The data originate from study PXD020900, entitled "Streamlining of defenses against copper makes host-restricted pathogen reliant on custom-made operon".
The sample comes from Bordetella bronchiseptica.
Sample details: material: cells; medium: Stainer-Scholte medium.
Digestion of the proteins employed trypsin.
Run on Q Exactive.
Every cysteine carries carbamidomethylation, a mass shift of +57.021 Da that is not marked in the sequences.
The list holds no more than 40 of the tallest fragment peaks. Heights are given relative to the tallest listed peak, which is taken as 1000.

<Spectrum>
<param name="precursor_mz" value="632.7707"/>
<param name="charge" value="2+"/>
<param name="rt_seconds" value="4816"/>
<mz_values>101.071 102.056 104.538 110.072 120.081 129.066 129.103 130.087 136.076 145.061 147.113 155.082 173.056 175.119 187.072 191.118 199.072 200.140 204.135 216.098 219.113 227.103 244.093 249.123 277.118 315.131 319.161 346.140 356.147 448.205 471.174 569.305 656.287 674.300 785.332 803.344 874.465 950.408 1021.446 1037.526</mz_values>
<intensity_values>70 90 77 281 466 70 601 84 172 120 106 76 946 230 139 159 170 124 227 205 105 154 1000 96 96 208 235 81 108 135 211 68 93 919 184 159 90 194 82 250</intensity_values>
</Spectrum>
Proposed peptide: DGAAFEPEEDGK
Match confidence: near certain, 99%
Molecular formula: C53H77N13O23
Calculated monoisotopic mass: 1263.5255 Da
Matched intensity: 80%
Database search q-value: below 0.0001
Ions assigned: 147.113 y1; 204.135 y2; 319.161 y3; 448.205 y4; 674.300 y6; 803.344 y7; 950.408 y8; 1021.446 y9; 173.056 b2; 244.093 b3; 315.131 b4; 129.103 y1-H2O; 130.087 y1-NH3; 656.287 y6-H2O; 785.332 y7-H2O; 145.061 a2; 216.098 a3; 101.071 int(GA-CO); 129.066 int(GA); 191.118 int(AF-CO); 219.113 int(AF); 227.103 int(EP); 249.123 int(FE-CO); 277.118 int(FE); 356.147 int(EPE); 471.174 int(PEED); 102.056 immonium E; 120.081 immonium F